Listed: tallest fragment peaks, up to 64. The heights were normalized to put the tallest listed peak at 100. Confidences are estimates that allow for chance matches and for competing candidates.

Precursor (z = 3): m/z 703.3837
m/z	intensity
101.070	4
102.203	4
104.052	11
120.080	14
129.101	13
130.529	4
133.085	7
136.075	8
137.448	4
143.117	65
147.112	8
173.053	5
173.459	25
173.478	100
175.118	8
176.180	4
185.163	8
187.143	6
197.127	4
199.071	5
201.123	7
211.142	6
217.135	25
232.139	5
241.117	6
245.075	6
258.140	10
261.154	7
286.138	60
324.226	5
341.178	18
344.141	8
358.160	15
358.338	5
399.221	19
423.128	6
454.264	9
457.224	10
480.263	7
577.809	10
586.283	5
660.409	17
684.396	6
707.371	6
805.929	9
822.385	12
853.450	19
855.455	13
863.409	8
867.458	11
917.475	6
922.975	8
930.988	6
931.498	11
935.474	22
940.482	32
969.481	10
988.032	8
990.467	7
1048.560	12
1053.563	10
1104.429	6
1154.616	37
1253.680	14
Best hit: [Carbamidomethyl]-IDIVDELVTLSGQHSVIGR
Posterior probability: 65%
Also possible: ID[Carbamidomethyl]IVDELVTLSGQHSVIGR (prob. 5%); another sequence or form (prob. 30%)
Same sequence; the site is what is uncertain.
Fragment assignments under the best match:
143.12  a1
286.14  b2
1154.62  y11
940.48  y9
399.22  b3
853.45  y8
358.16  DEL internal
1253.68  y12
855.46  b7
577.81  y11++
457.22  IVDE internal
1053.56  y10
258.14  a2
805.93  y15++
175.12  y1
344.14  VDE internal
232.14  y2
101.07  Q immonium

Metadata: The material is from Labeo rohita. Enzyme used for proteolysis: trypsin. Instrument used: Orbitrap Fusion. Fragmentation used: HCD.